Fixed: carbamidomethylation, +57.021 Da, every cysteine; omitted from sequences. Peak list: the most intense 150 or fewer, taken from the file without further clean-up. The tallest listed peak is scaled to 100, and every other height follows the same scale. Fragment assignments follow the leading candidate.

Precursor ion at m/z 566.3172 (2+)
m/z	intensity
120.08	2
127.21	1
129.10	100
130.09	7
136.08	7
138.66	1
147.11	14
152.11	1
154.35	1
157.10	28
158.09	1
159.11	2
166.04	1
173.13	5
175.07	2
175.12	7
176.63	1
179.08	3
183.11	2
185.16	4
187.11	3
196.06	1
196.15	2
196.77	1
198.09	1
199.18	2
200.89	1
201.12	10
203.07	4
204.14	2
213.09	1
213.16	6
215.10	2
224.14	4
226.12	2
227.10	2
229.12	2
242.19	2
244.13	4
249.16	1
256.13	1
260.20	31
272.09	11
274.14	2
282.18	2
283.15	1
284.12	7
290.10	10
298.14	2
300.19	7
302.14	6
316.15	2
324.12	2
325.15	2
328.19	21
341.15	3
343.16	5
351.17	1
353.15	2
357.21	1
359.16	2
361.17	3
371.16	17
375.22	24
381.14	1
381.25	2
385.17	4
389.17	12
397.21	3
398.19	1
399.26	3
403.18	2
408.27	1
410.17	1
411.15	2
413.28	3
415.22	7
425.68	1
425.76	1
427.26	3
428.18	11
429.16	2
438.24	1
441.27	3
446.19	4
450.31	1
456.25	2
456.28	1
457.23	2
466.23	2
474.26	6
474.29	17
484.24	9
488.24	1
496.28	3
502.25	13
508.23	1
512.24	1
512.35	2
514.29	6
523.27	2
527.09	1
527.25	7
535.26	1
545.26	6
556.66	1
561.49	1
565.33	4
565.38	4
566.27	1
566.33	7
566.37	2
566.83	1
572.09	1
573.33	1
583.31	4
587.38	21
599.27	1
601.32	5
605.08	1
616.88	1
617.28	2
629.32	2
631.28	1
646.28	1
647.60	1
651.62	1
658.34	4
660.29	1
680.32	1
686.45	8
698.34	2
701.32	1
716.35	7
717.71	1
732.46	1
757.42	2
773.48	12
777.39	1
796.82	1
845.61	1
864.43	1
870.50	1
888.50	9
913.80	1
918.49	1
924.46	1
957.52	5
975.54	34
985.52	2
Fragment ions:
129.10 a1
130.09 y1-NH3
147.11 y1
157.10 b1
159.11 int. SV-CO
175.07 int. SD-CO
185.16 int. VL-CO
187.11 int. SV
201.12 int. DI-CO
203.07 int. SD
213.16 int. VL
215.10 int. VD
226.12 b2-H2O
229.12 int. DI
242.19 y2-H2O
244.13 b2
260.20 y2
272.09 int. SDS-H2O
282.18 int. SVL-H2O
284.12 int. DSV-H2O
290.10 int. SDS
300.19 int. SVL
302.14 int. DSV
328.19 int. LVD
341.15 b3-H2O
357.21 y3-H2O
359.16 b3
375.22 y3
389.17 int. SDSV
399.26 int. SVLV
415.22 int. DSVL
427.26 int. VLVD
428.18 b4-H2O
441.27 int. LVDI
446.19 b4
456.28 y4-H2O
474.29 y4
527.25 b5-H2O
545.26 b5
587.38 y5
658.34 b6
686.45 y6
757.42 b7
773.48 y7
870.50 y8-H2O
888.50 y8
957.52 y9-H2O
975.54 y9
985.52 b9
Assignment: (carb)-ISDSVLVDIK (confidence 99%)
Chemical formula: C49H86N12O18; Monoisotopic mass: 1130.6183 Da; Precursor error: +1.4 ppm; Intensity explained: 68%; Species: Homo sapiens; Stretches of unproven order: none

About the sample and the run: In terms of species, the sample is from Homo sapiens. Experimental condition: clinical group: histologically normal; time: adult; material: CD4+ T cells; extract: basic reversed-phase peptide fractionation; method: basic reversed-phase fractionation, LTQ Orbitrap Elite; fraction: 06. Enzymatic digestion was performed using trypsin. Ion dissociation was performed by HCD.